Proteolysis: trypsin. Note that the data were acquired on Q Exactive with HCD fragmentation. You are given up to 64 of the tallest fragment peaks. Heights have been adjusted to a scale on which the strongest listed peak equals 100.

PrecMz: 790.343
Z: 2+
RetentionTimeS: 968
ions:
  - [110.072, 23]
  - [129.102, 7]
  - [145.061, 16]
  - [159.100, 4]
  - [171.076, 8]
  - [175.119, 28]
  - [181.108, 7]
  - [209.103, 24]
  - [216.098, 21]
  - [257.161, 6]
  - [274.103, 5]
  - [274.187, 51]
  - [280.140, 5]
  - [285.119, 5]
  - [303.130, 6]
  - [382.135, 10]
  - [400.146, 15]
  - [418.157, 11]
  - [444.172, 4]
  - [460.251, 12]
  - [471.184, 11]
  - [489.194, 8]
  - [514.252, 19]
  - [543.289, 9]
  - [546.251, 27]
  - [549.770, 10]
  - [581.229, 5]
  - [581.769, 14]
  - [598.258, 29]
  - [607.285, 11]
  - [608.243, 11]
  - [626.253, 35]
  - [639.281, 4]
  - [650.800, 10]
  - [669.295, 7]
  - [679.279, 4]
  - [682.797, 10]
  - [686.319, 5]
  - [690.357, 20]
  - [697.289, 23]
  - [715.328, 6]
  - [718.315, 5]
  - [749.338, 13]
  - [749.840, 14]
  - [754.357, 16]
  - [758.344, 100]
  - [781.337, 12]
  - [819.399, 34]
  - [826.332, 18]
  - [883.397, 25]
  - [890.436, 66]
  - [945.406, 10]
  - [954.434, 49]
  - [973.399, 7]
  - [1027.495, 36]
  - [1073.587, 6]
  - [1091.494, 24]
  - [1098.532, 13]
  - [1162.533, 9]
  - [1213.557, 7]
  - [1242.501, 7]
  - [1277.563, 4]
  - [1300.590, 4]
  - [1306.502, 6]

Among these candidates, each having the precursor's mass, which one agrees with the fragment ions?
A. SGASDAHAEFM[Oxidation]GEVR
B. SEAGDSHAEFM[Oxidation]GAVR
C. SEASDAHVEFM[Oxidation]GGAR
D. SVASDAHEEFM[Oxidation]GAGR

SGASDAHAEFM[Oxidation]GEVR, choice A. Looking at matched b and y ions, we get 25 for A, 3 for B, 1 for C and 2 for D.

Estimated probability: 0.99
Fragment ions: 175.119: y(1); 274.187: y(2); 460.251: y(4); 607.285: y(5); 754.357: y(6); 883.397: y(7); 954.434: y(8); 1091.494: y(9); 546.251: y(9)^2+; 1162.533: y(10); 581.769: y(10)^2+; 1277.563: y(11); 639.281: y(11)^2+; 682.797: y(12)^2+; 718.315: y(13)^2+; 145.061: b(2); 216.098: b(3); 303.130: b(4); 418.157: b(5); 489.194: b(6); 626.253: b(7); 697.289: b(8); 826.332: b(9); 973.399: b(10); 1306.502: b(13); 257.161: y(2)-17; 543.289: y(5)-64; 690.357: y(6)-64; 819.399: y(7)-64; 890.436: y(8)-64; 1027.495: y(9)-64; 514.252: y(9)-64^2+; 1098.532: y(10)-64; 549.770: y(10)-64^2+; 1213.557: y(11)-64; 1300.590: y(12)-64; 650.800: y(12)-64^2+; 686.319: y(13)-64^2+; 285.119: b(4)-18; 400.146: b(5)-18; 471.184: b(6)-18; 608.243: b(7)-18; 679.279: b(8)-18; 1242.501: b(13)-64; 598.258: a(7); 669.295: a(8); 945.406: a(10); 758.344: p-64^2+; 781.337: p-18^2+; 181.108: int AH-28; 209.103: int AH; 274.103: int ASD; 280.140: int AHA; 110.072: imm(H)